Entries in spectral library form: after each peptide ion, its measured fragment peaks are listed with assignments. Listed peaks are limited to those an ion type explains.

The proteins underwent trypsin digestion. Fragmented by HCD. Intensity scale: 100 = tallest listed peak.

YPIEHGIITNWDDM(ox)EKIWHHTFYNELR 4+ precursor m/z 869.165
110.072 57 H immonium
136.076 58 Y immonium
159.092 78 W immonium
175.119 25 y1
233.129 21 a2
261.124 19 b2
288.203 71 y2
503.252 15 b4
540.267 44 y8^2
608.796 15 y9^2
609.297 15 y9^2 iso1
654.325 25 b11-NH3^2
694.353 30 y5
711.345 18 b12-H2O^2
841.421 69 y6
886.947 12 y13^2
923.499 39 b8
942.469 100 y7
985.978 13 y15-CH4SO^2
1006.534 11 b9-H2O
1017.982 17 y15^2
1024.546 11 b9
1043.495 21 y16-CH4SO^2
1075.494 22 y16^2
1079.528 53 y8
1138.593 38 b10
1216.586 26 y9
1402.662 19 y10
Conf.: 99%

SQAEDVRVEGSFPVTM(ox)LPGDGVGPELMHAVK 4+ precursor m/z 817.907
101.072 11 Q immonium
110.072 12 H immonium
120.081 56 F immonium
129.102 22 y1-H2O
147.113 17 y1
169.134 28 internal PV-CO
197.129 14 internal PV
199.072 14 b2-NH3
201.124 10 internal VT
216.098 98 b2
249.091 31 internal TM(ox)
270.109 28 b3-NH3
280.166 35 internal PVT-H2O
287.136 15 b3
298.177 19 internal PVT
317.220 13 y3
327.131 28 internal PGDG
362.177 13 internal TM(ox)L
426.201 15 internal PGDGV
445.212 26 internal PVTM(ox)
454.278 20 y4
491.267 14 y9^2
491.767 16 y9^2 iso1
558.299 26 internal PVTM(ox)L
585.321 13 y5
698.407 12 y6
703.859 62 y14^2
760.400 13 y15^2
884.430 12 y17^2
924.497 36 y8
981.520 77 y9
1014.484 20 b9
1137.613 21 y11
1140.535 15 b11-H2O
1158.536 24 b11
1277.605 25 b25-NH3^2
1305.612 58 b12
1309.667 11 y13
1388.709 14 y14-H2O
1406.712 100 y14
Conf.: 99%

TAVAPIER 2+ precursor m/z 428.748
141.102 2 internal AP-CO
143.118 16 internal AV-CO
145.097 100 a2
155.082 4 b2-H2O
158.093 7 y1-NH3
169.098 5 internal AP
171.113 13 internal AV
173.092 86 b2
175.119 52 y1
183.150 11 internal PI-CO
211.145 7 internal PI
244.166 11 a3
254.150 8 b3-H2O
257.653 24 y4^2
272.161 24 b3
282.181 2 internal API
287.136 5 y2-NH3
304.162 7 y2
340.187 7 internal PIE
417.246 9 y3
497.272 17 y4-NH3
514.299 78 y4
568.311 5 y5-NH3
585.336 83 y5
684.405 80 y6
755.443 10 y7
Conf.: 99%

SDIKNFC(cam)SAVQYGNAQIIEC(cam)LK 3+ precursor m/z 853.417
101.071 23 Q immonium
120.081 40 F immonium
129.102 64 y1-H2O
130.087 10 y1-NH3
133.044 9 C(cam) immonium
136.076 100 Y immonium
143.118 27 internal AV-CO
147.113 37 y1
171.113 8 internal AV
186.087 9 internal NA
200.102 10 internal AQ
200.139 15 internal VQ-CO
203.066 8 b2
221.092 9 internal YG
228.135 41 internal VQ
242.150 9 internal QI
243.109 9 internal GNA
260.197 11 y2
406.171 8 internal YGNA
420.228 28 y3
516.248 9 internal IIEC(cam)
549.271 67 y4
662.356 48 y5
775.437 44 y6
886.469 14 y7-NH3
903.494 31 y7
974.531 38 y8
1005.448 11 b9-H2O
1023.453 40 b9
1088.576 13 y9
1122.525 13 b10
1145.602 70 y10
1308.659 39 y11
1419.703 23 y12-NH3
1436.715 12 y12
Conf.: 99%

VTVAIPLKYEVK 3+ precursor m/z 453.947
129.102 30 y1-H2O
130.086 10 y1-NH3
136.076 5 Y immonium
143.118 23 internal VA-CO
147.113 15 y1
157.134 18 internal AI-CO
171.113 29 internal VA
173.129 100 a2
183.113 14 b2-H2O
183.149 17 internal IP-CO
185.129 3 internal AI
201.123 67 b2
211.144 12 internal IP
228.170 4 y2-H2O
242.187 3 internal LK
246.181 23 y2
254.150 4 internal TVA-H2O
272.161 57 internal TVA
282.181 5 b3-H2O
284.197 4 internal VAI
293.113 6 internal YE
339.239 19 internal PLK
357.213 4 y3-H2O
375.225 4 y3
385.247 2 internal TVAI
392.182 3 internal YEV
421.210 3 internal KYE
438.763 32 y7^2
495.304 4 y8^2
502.302 11 internal PLKY
520.277 6 y4-H2O
538.287 21 y4
631.344 22 internal PLKYE
666.383 19 y5
730.413 28 internal PLKYEV
779.466 12 y6
858.509 5 y7-H2O
876.519 99 y7
989.602 6 y8
1060.642 13 y9
Conf.: 99%

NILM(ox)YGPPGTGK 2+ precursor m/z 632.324
129.103 14 y1-H2O
130.086 4 y1-NH3
136.076 9 Y immonium
147.113 7 y1
200.140 100 a2
204.135 11 y2
211.108 3 b2-NH3
228.135 38 b2
252.134 3 internal GPP
261.127 13 internal LM(ox)
283.111 3 internal M(ox)Y-CO
311.106 3 internal M(ox)Y
323.208 4 b3-H2O
324.192 3 b3-NH3
341.219 17 b3
353.182 3 internal PPGT
362.203 5 y4
410.203 5 internal PPGTG
441.247 3 y5-H2O
459.257 14 y5
488.253 5 b4
538.299 8 y6-H2O
556.310 52 y6
595.319 7 y7-H2O
613.331 41 y7
776.394 41 y8
859.431 15 y9-CH4SO
923.430 17 y9
972.516 20 y10-CH4SO
1036.513 13 y10
Conf.: 99%